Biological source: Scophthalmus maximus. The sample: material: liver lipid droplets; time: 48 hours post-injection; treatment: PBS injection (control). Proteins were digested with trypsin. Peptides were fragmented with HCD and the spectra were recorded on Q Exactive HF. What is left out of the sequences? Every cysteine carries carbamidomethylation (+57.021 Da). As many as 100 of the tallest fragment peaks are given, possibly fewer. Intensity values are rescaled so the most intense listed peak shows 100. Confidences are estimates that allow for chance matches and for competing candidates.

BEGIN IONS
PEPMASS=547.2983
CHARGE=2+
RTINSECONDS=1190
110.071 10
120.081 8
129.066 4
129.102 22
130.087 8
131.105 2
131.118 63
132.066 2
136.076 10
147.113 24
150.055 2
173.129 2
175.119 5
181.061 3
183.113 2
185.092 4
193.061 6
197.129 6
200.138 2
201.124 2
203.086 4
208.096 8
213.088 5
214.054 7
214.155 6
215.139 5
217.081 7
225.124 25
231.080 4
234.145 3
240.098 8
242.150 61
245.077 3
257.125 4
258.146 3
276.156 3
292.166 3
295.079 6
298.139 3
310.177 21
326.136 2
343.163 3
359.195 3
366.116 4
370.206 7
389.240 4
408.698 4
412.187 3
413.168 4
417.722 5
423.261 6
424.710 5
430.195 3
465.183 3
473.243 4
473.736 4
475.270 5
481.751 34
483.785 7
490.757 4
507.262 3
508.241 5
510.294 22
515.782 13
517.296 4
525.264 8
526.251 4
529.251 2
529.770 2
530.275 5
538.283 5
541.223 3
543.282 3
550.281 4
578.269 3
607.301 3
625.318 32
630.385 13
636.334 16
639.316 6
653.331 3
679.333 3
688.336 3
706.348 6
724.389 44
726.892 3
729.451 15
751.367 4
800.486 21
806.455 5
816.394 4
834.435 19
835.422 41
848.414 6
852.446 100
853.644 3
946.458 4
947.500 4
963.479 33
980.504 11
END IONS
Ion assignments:
  129.102 y1-H2O
  130.087 y1-NH3
  136.076 Imm-Y
  147.113 y1
  173.129 internal SL-CO
  183.113 internal SL-H2O
  201.124 internal SL
  214.155 a2
  225.124 b2-NH3
  242.150 b2
  257.125 internal QQ
  292.166 y2-H2O
  310.177 y2
  343.163 internal QVD
  370.206 b3
  417.722 y7-H2O++
  423.261 y3
  430.195 internal QVDS
  481.751 y8-H2O++
  490.757 y8++
  510.294 y4
  625.318 y5
  653.331 b6-H2O
  724.389 y6
  834.435 y7-H2O
  835.422 y7-NH3
  852.446 y7
  963.479 y8-NH3
  980.504 y8
Putative peptide: LQQVDSLYK
Match confidence: 0.99
Mass error: +0.5 ppm
Share of listed intensity explained: 57%
Bond coverage: 8 of 8
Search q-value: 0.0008
Order not fixed by the main ion series: none
Likely interfering peptide: M(+15.99)M(+15.99)AVIQIEK, charge 2, m/z 547.78; its peaks: y2 276.156, b2 295.079, b3 366.116, y3 389.240, b4 465.183, y4 517.296, b5 578.269, y5 630.385, y6 729.451, y7 800.486